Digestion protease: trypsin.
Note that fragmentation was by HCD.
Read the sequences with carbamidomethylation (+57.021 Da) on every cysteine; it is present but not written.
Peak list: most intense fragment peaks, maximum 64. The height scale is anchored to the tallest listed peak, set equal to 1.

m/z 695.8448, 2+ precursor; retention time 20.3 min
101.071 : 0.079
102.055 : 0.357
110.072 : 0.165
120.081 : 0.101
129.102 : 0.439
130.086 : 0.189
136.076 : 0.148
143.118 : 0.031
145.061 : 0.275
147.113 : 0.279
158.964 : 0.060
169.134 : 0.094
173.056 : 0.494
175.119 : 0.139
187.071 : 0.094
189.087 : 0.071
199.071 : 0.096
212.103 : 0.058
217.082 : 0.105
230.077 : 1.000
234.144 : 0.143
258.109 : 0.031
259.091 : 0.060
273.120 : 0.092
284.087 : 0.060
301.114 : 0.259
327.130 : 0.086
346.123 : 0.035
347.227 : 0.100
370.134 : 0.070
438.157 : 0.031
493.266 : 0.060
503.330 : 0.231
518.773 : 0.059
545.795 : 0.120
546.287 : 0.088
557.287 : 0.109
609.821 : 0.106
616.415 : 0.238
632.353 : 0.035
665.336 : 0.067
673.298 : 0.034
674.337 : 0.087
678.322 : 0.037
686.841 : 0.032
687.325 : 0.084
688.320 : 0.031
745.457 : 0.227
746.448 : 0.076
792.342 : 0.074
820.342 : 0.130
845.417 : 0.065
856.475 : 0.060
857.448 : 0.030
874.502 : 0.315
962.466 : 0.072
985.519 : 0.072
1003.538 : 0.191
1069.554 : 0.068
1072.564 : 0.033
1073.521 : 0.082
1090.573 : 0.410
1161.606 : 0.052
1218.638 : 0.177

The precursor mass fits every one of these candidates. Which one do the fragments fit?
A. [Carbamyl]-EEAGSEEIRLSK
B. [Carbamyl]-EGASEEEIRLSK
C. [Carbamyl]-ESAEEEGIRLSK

B fits best. The matched b and y ions number 10 for A, 16 for B and 8 for C.

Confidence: 99%
Explained peaks: 147.113 = y1, 234.144 = y2, 347.227 = y3, 503.330 = y4, 616.415 = y5, 745.457 = y6, 874.502 = y7, 1003.538 = y8, 1090.573 = y9, 545.795 = y9²⁺, 1161.606 = y10, 1218.638 = y11, 609.821 = y11²⁺, 173.056 = b1, 230.077 = b2, 301.114 = b3, 129.102 = y1-H2O, 130.086 = y1-NH3, 985.519 = y8-H2O, 493.266 = y8-H2O²⁺, 1072.564 = y9-H2O, 370.134 = b4-H2O, 145.061 = a1, 273.120 = a3, 686.841 = prec-H2O²⁺, 687.325 = prec-NH3²⁺, 189.087 = internal SE-CO, 199.071 = internal SE-H2O, 217.082 = internal SE, 259.091 = internal EE, 346.123 = internal SEE, 102.055 = imm. E